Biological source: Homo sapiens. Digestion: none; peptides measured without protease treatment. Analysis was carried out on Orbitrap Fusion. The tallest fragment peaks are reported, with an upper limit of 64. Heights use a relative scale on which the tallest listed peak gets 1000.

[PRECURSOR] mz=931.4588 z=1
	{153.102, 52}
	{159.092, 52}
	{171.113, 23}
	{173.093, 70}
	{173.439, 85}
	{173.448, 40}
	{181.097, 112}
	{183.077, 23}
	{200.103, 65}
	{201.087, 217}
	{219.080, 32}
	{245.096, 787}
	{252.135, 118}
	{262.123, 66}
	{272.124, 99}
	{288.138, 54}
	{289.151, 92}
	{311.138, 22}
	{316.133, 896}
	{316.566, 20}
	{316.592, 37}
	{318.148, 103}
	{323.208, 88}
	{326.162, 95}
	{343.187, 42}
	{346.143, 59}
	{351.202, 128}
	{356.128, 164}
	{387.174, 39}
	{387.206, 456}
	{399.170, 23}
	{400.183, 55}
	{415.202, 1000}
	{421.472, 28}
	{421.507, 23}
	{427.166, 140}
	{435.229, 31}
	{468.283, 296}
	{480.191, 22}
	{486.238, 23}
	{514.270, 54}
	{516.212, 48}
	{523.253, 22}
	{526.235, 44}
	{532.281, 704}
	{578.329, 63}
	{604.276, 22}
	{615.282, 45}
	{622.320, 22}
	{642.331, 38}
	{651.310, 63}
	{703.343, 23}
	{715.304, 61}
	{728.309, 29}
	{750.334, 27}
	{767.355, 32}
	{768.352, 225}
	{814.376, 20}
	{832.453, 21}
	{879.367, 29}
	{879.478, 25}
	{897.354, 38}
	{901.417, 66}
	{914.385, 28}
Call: AEAQPM[Oxidation]AVV
Assignment confidence: 99%
Molecular formula: C39H66N10O14S
Matched intensity: 21%
Backbone bonds with an ion: 6 of 8
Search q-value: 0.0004
Protein's organism: Homo sapiens
Neutral mass: 930.452 Da
Order not shown by the fragments: A1-E2, M6-A7
Interpreted peaks:
* 532.281 = y5
* 468.283 = y5-CH4SO
* 201.087 = b2
* 272.124 = b3
* 173.093 = a2
* 651.310 = b7-CH4SO
* 715.304 = b7
* 400.183 = b4
* 435.229 = y4
* 814.376 = b8